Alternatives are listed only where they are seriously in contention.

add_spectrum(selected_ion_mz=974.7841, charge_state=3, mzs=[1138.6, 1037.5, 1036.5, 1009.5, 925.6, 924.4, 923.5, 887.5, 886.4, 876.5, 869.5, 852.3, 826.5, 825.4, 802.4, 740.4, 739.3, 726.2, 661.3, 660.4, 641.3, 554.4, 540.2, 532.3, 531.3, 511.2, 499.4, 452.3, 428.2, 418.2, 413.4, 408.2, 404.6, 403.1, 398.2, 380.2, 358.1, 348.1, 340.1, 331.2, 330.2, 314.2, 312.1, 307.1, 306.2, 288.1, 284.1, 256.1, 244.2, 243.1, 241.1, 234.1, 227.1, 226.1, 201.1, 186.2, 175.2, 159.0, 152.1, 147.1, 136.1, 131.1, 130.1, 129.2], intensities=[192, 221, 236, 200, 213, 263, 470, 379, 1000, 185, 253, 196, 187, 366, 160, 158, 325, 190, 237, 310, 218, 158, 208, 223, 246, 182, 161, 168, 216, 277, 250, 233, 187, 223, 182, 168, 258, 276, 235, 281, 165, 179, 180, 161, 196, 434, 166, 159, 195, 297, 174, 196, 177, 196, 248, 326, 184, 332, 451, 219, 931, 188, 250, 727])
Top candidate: not identified
Neutral mass: 2921.330 Da

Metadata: The sample was prepared from Mus musculus. Data acquired on Orbitrap Fusion Lumos. Fragment tolerance: 0.5 m/z.